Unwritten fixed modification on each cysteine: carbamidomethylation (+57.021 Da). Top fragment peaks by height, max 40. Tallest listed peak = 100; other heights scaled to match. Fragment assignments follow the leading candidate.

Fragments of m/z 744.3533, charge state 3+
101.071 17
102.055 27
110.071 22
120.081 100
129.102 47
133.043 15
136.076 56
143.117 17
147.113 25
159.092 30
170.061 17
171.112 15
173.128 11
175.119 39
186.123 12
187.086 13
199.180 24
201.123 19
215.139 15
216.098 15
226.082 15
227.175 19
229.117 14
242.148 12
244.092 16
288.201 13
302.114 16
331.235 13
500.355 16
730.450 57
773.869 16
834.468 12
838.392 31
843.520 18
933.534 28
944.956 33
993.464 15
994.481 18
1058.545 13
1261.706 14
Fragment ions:
y1 +R	175.119
y2 +L	288.201
y4 +LV	500.355
y6 +TE	730.450
y7 +I	843.520
y12^2	773.869
y13^2 +E	838.392
y15^2 +NV	944.956
y16^2 +V	994.481
b2 +EN	244.092
b2-18	226.082
a1	102.055
a2	216.098
int(VE-28)	201.123
int(IT)	215.139
int(VE)	229.117
imm F	120.081
imm C(cam)	133.043
Hits:
1) ENVNVEEMFNCITELVLR, carrying a sodium ion in place of a proton (+21.982 Da) at an undetermined site (90%)
Source protein: Ras-related protein Rab-35 (Rab35, Q6PHN9) | Taxon: Mus musculus | Measured neutral mass: 2230.038 Da

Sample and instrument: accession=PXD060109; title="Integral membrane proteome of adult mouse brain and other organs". Sample from Mus musculus. Sample conditions: genotype: wild type; material: forebrain; extract: integral membrane fraction (carbonate-extracted); time: adult. Proteins were digested with trypsin.